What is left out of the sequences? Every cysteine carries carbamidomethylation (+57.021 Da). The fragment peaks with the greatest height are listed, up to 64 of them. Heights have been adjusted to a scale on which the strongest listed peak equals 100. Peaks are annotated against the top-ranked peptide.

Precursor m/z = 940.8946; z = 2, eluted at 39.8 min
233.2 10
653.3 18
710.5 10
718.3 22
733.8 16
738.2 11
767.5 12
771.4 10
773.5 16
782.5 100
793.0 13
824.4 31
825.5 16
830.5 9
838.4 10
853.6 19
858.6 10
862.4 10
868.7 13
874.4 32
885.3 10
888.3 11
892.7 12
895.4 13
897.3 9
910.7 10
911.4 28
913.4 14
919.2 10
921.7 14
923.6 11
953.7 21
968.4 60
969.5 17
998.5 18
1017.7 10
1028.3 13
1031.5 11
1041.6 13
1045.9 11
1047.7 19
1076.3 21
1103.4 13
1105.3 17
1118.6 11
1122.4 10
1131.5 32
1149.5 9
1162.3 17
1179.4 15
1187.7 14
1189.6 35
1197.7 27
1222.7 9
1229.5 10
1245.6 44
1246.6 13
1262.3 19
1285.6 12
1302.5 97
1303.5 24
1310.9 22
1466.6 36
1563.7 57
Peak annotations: y7 = 653.3 | y8 = 710.5 | y9 = 767.5 | y10 = 824.4 | y11 = 911.4 | y12 = 968.4 | y13 = 1131.5 | y15 = 1245.6 | y16 = 1302.5 | b10 = 913.4 | y16-NH3 = 1285.6 | b10-H2O = 895.4 | a10 = 885.3 | y12 iso1 = 969.5 | y15 iso1 = 1246.6 | y16 iso1 = 1303.5
Call: SSGSPYGGGYGSGGGSGGYGGR [confident]
Elemental formula: C77H109N25O31; Theoretical neutral mass: 1879.7721 Da; Error: +1.3 ppm; Bonds covered: 9 of 21; Organism: Pogona vitticeps

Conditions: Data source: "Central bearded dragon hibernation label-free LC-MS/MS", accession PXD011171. Source species: Pogona vitticeps. Protease used: trypsin. Analysis was carried out on Orbitrap Fusion Lumos. The fragment scans are low resolution (about ±0.5 m/z).